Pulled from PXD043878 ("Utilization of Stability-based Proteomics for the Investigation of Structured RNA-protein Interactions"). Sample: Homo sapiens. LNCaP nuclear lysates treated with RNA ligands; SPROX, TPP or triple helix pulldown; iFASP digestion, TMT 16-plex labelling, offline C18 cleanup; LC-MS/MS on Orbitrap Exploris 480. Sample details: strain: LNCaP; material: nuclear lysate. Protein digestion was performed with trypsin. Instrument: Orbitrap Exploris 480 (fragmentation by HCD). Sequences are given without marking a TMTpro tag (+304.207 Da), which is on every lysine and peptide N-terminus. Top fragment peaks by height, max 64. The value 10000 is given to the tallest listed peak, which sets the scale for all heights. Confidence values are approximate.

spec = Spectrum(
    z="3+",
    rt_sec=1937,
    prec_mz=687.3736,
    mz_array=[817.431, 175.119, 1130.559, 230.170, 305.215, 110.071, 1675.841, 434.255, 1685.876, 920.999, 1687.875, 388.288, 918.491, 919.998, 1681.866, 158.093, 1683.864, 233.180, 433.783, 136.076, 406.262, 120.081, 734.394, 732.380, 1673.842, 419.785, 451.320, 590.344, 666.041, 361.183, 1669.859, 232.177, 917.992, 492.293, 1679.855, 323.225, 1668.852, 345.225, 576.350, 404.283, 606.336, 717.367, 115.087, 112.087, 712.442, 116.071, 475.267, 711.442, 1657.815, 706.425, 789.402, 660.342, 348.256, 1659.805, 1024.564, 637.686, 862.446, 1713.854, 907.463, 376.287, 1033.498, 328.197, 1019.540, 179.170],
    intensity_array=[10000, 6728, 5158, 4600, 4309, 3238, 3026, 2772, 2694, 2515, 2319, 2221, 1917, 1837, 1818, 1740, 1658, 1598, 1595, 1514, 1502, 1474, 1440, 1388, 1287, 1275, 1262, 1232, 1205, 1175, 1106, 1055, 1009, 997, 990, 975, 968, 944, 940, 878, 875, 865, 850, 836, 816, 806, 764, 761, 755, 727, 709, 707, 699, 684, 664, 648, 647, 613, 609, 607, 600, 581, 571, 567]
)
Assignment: EKPTDM[+15.9949]QNFGLR
Match confidence: 99%
Other contenders: nothing close
Calculated monoisotopic mass: 2059.1018 Da
Share of listed intensity explained: 44%
Cleavages seen: 8 of 11
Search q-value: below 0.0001
Observed mass: 2059.099 Da
Marked peaks: 112.087 -> immonium R-NH3 | 120.081 -> immonium F | 158.093 -> y_1-NH3 | 175.119 -> y_1 | 305.215 -> tag ion | 328.197 -> y_3-NH3 | 345.225 -> y_3 | 406.262 -> a_1 | 433.783 -> b_2^2 | 434.255 -> b_1 | 475.267 -> y_4-NH3 | 492.293 -> y_4 | 590.344 -> b_5^2 | 606.336 -> y_5 | 666.041 -> precursor-CH4SO^3 | 717.367 -> y_6-NH3 | 734.394 -> y_6 | 817.431 -> y_7-CH4SO | 1130.559 -> y_10-CH4SO